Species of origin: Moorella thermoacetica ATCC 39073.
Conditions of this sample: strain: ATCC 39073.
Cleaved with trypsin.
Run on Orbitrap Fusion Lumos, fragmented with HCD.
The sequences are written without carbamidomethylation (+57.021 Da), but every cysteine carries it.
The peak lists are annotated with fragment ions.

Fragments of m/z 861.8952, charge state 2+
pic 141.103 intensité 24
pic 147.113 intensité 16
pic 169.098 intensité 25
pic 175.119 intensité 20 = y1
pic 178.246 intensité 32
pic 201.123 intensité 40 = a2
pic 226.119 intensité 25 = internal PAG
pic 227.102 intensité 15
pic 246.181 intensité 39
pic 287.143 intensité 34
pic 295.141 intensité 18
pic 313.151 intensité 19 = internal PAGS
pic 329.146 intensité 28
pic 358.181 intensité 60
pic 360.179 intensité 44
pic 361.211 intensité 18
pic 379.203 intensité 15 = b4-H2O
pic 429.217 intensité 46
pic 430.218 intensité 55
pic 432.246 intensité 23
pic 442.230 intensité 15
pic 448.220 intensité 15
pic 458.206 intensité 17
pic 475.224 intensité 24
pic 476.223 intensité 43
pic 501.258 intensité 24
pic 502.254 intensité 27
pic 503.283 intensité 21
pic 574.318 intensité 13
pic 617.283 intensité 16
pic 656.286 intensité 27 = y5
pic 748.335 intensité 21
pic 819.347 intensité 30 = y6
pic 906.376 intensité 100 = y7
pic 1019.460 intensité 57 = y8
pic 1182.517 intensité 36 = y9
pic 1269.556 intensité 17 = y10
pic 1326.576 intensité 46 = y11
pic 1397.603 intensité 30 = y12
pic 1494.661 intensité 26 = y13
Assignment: EVPAGSYISYGCTYR - near certain, 99%
Modified residues: only the fixed ones
Molecular formula: C76H111N19O25S
Theoretical neutral mass: 1721.7719 Da
Bonds covered: 10 of 14
Order not fixed by the main ion series: E1-V2, G11-Y14